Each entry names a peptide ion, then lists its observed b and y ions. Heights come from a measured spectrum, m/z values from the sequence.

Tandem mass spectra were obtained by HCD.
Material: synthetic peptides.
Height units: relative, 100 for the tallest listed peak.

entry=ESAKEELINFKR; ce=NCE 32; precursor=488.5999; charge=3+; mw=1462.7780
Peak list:
peak_mz: 175.12 int: 15 label: y1
peak_mz: 217.08 int: 2 label: b2
peak_mz: 225.64 int: 3 label: y3++
peak_mz: 282.67 int: 10 label: y4++
peak_mz: 303.21 int: 8 label: y2
peak_mz: 339.21 int: 8 label: y5++
peak_mz: 394.20 int: 1 label: b7++
peak_mz: 395.75 int: 4 label: y6++
peak_mz: 416.21 int: 2 label: b4
peak_mz: 450.28 int: 29 label: y3
peak_mz: 460.27 int: 3 label: y7++
peak_mz: 524.79 int: 5 label: y8++
peak_mz: 545.26 int: 3 label: b5
peak_mz: 564.33 int: 100 label: y4
peak_mz: 588.84 int: 10 label: y9++
peak_mz: 624.36 int: 7 label: y10++
peak_mz: 645.34 int: 1 label: b11++
peak_mz: 667.88 int: 7 label: y11++
peak_mz: 674.30 int: 14 label: b6
peak_mz: 677.41 int: 27 label: y5
peak_mz: 787.38 int: 17 label: b7
peak_mz: 790.49 int: 6 label: y6
peak_mz: 900.47 int: 1 label: b8
peak_mz: 919.54 int: 5 label: y7
peak_mz: 1048.58 int: 7 label: y8
$$$$

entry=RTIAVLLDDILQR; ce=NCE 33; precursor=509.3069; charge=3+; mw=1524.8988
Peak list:
peak_mz: 175.12 int: 13 label: y1
peak_mz: 208.63 int: 1 label: y3++
peak_mz: 221.64 int: 1 label: b4++
peak_mz: 258.16 int: 1 label: b2
peak_mz: 265.18 int: 1 label: y4++
peak_mz: 271.18 int: 1 label: b5++
peak_mz: 303.18 int: 17 label: y2
peak_mz: 327.72 int: 4 label: b6++
peak_mz: 371.24 int: 2 label: b3
peak_mz: 384.26 int: 1 label: b7++
peak_mz: 416.26 int: 53 label: y3
peak_mz: 436.75 int: 1 label: y7++
peak_mz: 442.28 int: 25 label: b4
peak_mz: 493.29 int: 1 label: y8++
peak_mz: 529.35 int: 32 label: y4
peak_mz: 541.35 int: 100 label: b5
peak_mz: 644.37 int: 39 label: y5
peak_mz: 654.43 int: 100 label: b6
peak_mz: 759.40 int: 80 label: y6
peak_mz: 767.51 int: 7 label: b7
peak_mz: 872.48 int: 27 label: y7
peak_mz: 882.54 int: 3 label: b8
peak_mz: 985.57 int: 5 label: y8
peak_mz: 997.57 int: 21 label: b9
peak_mz: 1110.65 int: 2 label: b10
$$$$

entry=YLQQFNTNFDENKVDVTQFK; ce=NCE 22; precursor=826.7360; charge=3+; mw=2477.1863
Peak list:
peak_mz: 147.11 int: 2 label: y1
peak_mz: 277.15 int: 42 label: b2
peak_mz: 294.18 int: 6 label: y2
peak_mz: 405.21 int: 40 label: b3
peak_mz: 422.24 int: 8 label: y3
peak_mz: 523.29 int: 4 label: y4
peak_mz: 533.27 int: 22 label: b4
peak_mz: 539.80 int: 7 label: y9++
peak_mz: 604.32 int: 6 label: y10++
peak_mz: 622.36 int: 4 label: y5
peak_mz: 661.83 int: 7 label: y11++
peak_mz: 680.34 int: 16 label: b5
peak_mz: 735.37 int: 72 label: y12++
peak_mz: 737.38 int: 12 label: y6
peak_mz: 792.39 int: 12 label: y13++
peak_mz: 794.38 int: 4 label: b6
peak_mz: 821.88 int: 2 label: b13++
peak_mz: 836.45 int: 11 label: y7
peak_mz: 842.91 int: 24 label: y14++
peak_mz: 871.41 int: 2 label: b14++
peak_mz: 899.93 int: 54 label: y15++
peak_mz: 928.93 int: 3 label: b15++
peak_mz: 973.47 int: 89 label: y16++
peak_mz: 1028.98 int: 27 label: b17++
peak_mz: 1037.50 int: 100 label: y17++
peak_mz: 1093.01 int: 29 label: b18++
peak_mz: 1101.53 int: 68 label: y18++
peak_mz: 1158.07 int: 6 label: y19++
peak_mz: 1271.57 int: 3 label: b10
$$$$

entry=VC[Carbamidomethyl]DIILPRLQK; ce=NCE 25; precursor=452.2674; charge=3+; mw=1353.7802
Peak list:
peak_mz: 147.11 int: 5 label: y1
peak_mz: 260.11 int: 20 label: b2
peak_mz: 275.17 int: 1 label: y2
peak_mz: 321.21 int: 4 label: y5++
peak_mz: 375.13 int: 7 label: b3
peak_mz: 377.75 int: 7 label: y6++
peak_mz: 434.29 int: 16 label: y7++
peak_mz: 488.22 int: 5 label: b4
peak_mz: 490.83 int: 14 label: y8++
peak_mz: 544.36 int: 1 label: y4
peak_mz: 548.35 int: 68 label: y9++
peak_mz: 601.30 int: 5 label: b5
peak_mz: 604.84 int: 1 label: b10++
peak_mz: 628.36 int: 100 label: y10++
peak_mz: 641.41 int: 50 label: y5
peak_mz: 754.49 int: 24 label: y6
peak_mz: 867.58 int: 21 label: y7
peak_mz: 980.66 int: 4 label: y8
peak_mz: 1095.69 int: 1 label: y9
$$$$

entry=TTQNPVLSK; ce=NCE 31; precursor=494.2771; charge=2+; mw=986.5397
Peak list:
peak_mz: 147.11 int: 38 label: y1
peak_mz: 203.10 int: 72 label: b2
peak_mz: 234.14 int: 47 label: y2
peak_mz: 272.18 int: 8 label: y5++
peak_mz: 331.16 int: 4 label: b3
peak_mz: 347.23 int: 35 label: y3
peak_mz: 393.23 int: 18 label: y7++
peak_mz: 443.75 int: 18 label: y8++
peak_mz: 445.20 int: 16 label: b4
peak_mz: 446.30 int: 4 label: y4
peak_mz: 543.35 int: 94 label: y5
peak_mz: 641.33 int: 4 label: b6
peak_mz: 657.39 int: 85 label: y6
peak_mz: 785.45 int: 100 label: y7
peak_mz: 886.50 int: 10 label: y8
$$$$

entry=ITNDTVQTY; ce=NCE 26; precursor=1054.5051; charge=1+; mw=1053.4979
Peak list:
peak_mz: 182.08 int: 16 label: y1
peak_mz: 215.14 int: 7 label: b2
peak_mz: 283.13 int: 4 label: y2
peak_mz: 329.18 int: 23 label: b3
peak_mz: 411.19 int: 43 label: y3
peak_mz: 444.21 int: 50 label: b4
peak_mz: 510.26 int: 8 label: y4
peak_mz: 545.26 int: 76 label: b5
peak_mz: 611.30 int: 7 label: y5
peak_mz: 644.33 int: 100 label: b6
peak_mz: 772.38 int: 63 label: b7
peak_mz: 840.37 int: 6 label: y7
peak_mz: 873.43 int: 50 label: b8
peak_mz: 941.42 int: 3 label: y8
$$$$

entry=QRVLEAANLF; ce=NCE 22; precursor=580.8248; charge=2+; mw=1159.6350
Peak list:
peak_mz: 166.09 int: 25 label: y1
peak_mz: 279.17 int: 23 label: y2
peak_mz: 285.17 int: 2 label: b2
peak_mz: 349.20 int: 3 label: b6++
peak_mz: 384.24 int: 2 label: b3
peak_mz: 384.72 int: 9 label: b7++
peak_mz: 393.21 int: 4 label: y3
peak_mz: 441.74 int: 99 label: b8++
peak_mz: 464.25 int: 3 label: y4
peak_mz: 497.32 int: 9 label: b4
peak_mz: 498.29 int: 77 label: b9++
peak_mz: 535.29 int: 2 label: y5
peak_mz: 626.36 int: 14 label: b5
peak_mz: 664.33 int: 2 label: y6
peak_mz: 697.40 int: 17 label: b6
peak_mz: 768.44 int: 30 label: b7
peak_mz: 882.48 int: 100 label: b8
peak_mz: 995.56 int: 16 label: b9
$$$$

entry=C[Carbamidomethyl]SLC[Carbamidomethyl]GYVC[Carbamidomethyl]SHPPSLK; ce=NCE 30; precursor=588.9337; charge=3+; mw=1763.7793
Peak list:
peak_mz: 147.11 int: 27 label: y1
peak_mz: 248.07 int: 53 label: b2
peak_mz: 260.20 int: 8 label: y2
peak_mz: 339.70 int: 2 label: y6++
peak_mz: 347.23 int: 3 label: y3
peak_mz: 361.15 int: 28 label: b3
peak_mz: 444.28 int: 12 label: y4
peak_mz: 463.23 int: 16 label: y8++
peak_mz: 512.77 int: 17 label: y9++
peak_mz: 541.33 int: 100 label: y5
peak_mz: 594.30 int: 11 label: y10++
peak_mz: 612.73 int: 3 label: b10++
peak_mz: 622.81 int: 64 label: y11++
peak_mz: 678.39 int: 11 label: y6
peak_mz: 702.82 int: 80 label: y12++
peak_mz: 759.37 int: 32 label: y13++
peak_mz: 765.43 int: 19 label: y7
peak_mz: 802.88 int: 11 label: y14++
peak_mz: 925.46 int: 45 label: y8
peak_mz: 1024.52 int: 24 label: y9
peak_mz: 1187.59 int: 3 label: y10
peak_mz: 1244.61 int: 11 label: y11
$$$$

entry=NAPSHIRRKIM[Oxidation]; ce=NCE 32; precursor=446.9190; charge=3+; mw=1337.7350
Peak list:
peak_mz: 166.05 int: 25 label: y1
peak_mz: 186.09 int: 8 label: b2
peak_mz: 407.23 int: 4 label: y3
peak_mz: 485.29 int: 6 label: y7++
peak_mz: 528.81 int: 12 label: y8++
peak_mz: 577.33 int: 100 label: y9++
peak_mz: 612.85 int: 7 label: y10++
$$$$

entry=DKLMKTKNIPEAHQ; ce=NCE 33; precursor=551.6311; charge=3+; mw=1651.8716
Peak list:
peak_mz: 147.08 int: 44 label: y1
peak_mz: 244.13 int: 29 label: b2
peak_mz: 284.14 int: 30 label: y2
peak_mz: 291.14 int: 25 label: y5++
peak_mz: 347.68 int: 2 label: y6++
peak_mz: 355.17 int: 22 label: y3
peak_mz: 357.21 int: 20 label: b3
peak_mz: 423.25 int: 7 label: b7++
peak_mz: 468.75 int: 2 label: y8++
peak_mz: 480.27 int: 14 label: b8++
peak_mz: 484.22 int: 6 label: y4
peak_mz: 488.25 int: 6 label: b4
peak_mz: 519.27 int: 4 label: y9++
peak_mz: 536.81 int: 15 label: b9++
peak_mz: 581.27 int: 100 label: y5
peak_mz: 583.32 int: 10 label: y10++
peak_mz: 616.35 int: 3 label: b5
peak_mz: 648.84 int: 14 label: y11++
peak_mz: 649.86 int: 3 label: b11++
peak_mz: 685.38 int: 3 label: b12++
peak_mz: 694.35 int: 7 label: y6
peak_mz: 705.38 int: 21 label: y12++
peak_mz: 753.91 int: 4 label: b13++
peak_mz: 808.39 int: 6 label: y7
peak_mz: 845.49 int: 2 label: b7
peak_mz: 936.49 int: 2 label: y8
peak_mz: 959.53 int: 2 label: b8
peak_mz: 1037.54 int: 3 label: y9
peak_mz: 1072.62 int: 3 label: b9
peak_mz: 1165.63 int: 1 label: y10
$$$$

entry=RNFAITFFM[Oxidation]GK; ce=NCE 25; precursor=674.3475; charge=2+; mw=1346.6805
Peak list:
peak_mz: 147.11 int: 59 label: y1
peak_mz: 204.13 int: 97 label: y2
peak_mz: 351.17 int: 52 label: y3
peak_mz: 418.22 int: 8 label: b3
peak_mz: 489.26 int: 22 label: b4
peak_mz: 498.24 int: 54 label: y4
peak_mz: 499.27 int: 13 label: b8++
peak_mz: 572.78 int: 15 label: b9++
peak_mz: 601.29 int: 64 label: b10++
peak_mz: 602.34 int: 96 label: b5
peak_mz: 645.31 int: 20 label: y5
peak_mz: 703.39 int: 41 label: b6
peak_mz: 746.35 int: 62 label: y6
peak_mz: 850.46 int: 80 label: b7
peak_mz: 859.44 int: 15 label: y7
peak_mz: 997.53 int: 100 label: b8
peak_mz: 1144.56 int: 78 label: b9
peak_mz: 1191.59 int: 14 label: y10
peak_mz: 1201.58 int: 48 label: b10
$$$$

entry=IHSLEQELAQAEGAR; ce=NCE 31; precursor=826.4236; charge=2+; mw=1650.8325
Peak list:
peak_mz: 175.12 int: 6 label: y1
peak_mz: 251.15 int: 100 label: b2
peak_mz: 303.18 int: 8 label: y3
peak_mz: 338.18 int: 30 label: b3
peak_mz: 580.31 int: 6 label: b5
peak_mz: 702.35 int: 27 label: y7
peak_mz: 769.88 int: 27 label: y14++
peak_mz: 815.44 int: 22 label: y8
peak_mz: 837.41 int: 8 label: b7
peak_mz: 944.48 int: 20 label: y9
peak_mz: 1072.54 int: 28 label: y10
peak_mz: 1201.58 int: 23 label: y11
peak_mz: 1314.66 int: 19 label: y12
peak_mz: 1349.67 int: 7 label: b12
peak_mz: 1401.70 int: 85 label: y13
$$$$

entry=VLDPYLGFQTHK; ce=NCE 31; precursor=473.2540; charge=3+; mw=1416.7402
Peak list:
peak_mz: 147.11 int: 26 label: y1
peak_mz: 213.16 int: 34 label: b2
peak_mz: 284.17 int: 26 label: y2
peak_mz: 328.19 int: 10 label: b3
peak_mz: 385.22 int: 10 label: y3
peak_mz: 425.24 int: 5 label: b4
peak_mz: 497.26 int: 13 label: y8++
peak_mz: 513.28 int: 9 label: y4
peak_mz: 545.79 int: 100 label: y9++
peak_mz: 588.30 int: 7 label: b5
peak_mz: 603.30 int: 29 label: y10++
peak_mz: 659.84 int: 6 label: y11++
peak_mz: 660.35 int: 17 label: y5
peak_mz: 717.37 int: 83 label: y6
peak_mz: 830.45 int: 52 label: y7
peak_mz: 993.52 int: 20 label: y8
peak_mz: 1090.57 int: 9 label: y9
$$$$

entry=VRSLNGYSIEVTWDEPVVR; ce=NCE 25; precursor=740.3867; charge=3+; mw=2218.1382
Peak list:
peak_mz: 175.12 int: 19 label: y1
peak_mz: 439.23 int: 11 label: b8++
peak_mz: 450.73 int: 7 label: y7++
peak_mz: 470.31 int: 37 label: y4
peak_mz: 501.26 int: 8 label: y8++
peak_mz: 560.29 int: 30 label: b10++
peak_mz: 599.35 int: 39 label: y5
peak_mz: 615.31 int: 9 label: y10++
peak_mz: 660.35 int: 26 label: b12++
peak_mz: 714.38 int: 100 label: y6
peak_mz: 715.37 int: 21 label: y12++
peak_mz: 790.42 int: 24 label: b7
peak_mz: 796.90 int: 9 label: y13++
peak_mz: 877.45 int: 28 label: b8
peak_mz: 900.46 int: 94 label: y7
peak_mz: 982.49 int: 8 label: y17++
peak_mz: 990.54 int: 35 label: b9
peak_mz: 1001.51 int: 78 label: y8
peak_mz: 1100.57 int: 23 label: y9
peak_mz: 1119.58 int: 44 label: b10
peak_mz: 1218.65 int: 26 label: b11
peak_mz: 1229.62 int: 15 label: y10
peak_mz: 1319.70 int: 20 label: b12
$$$$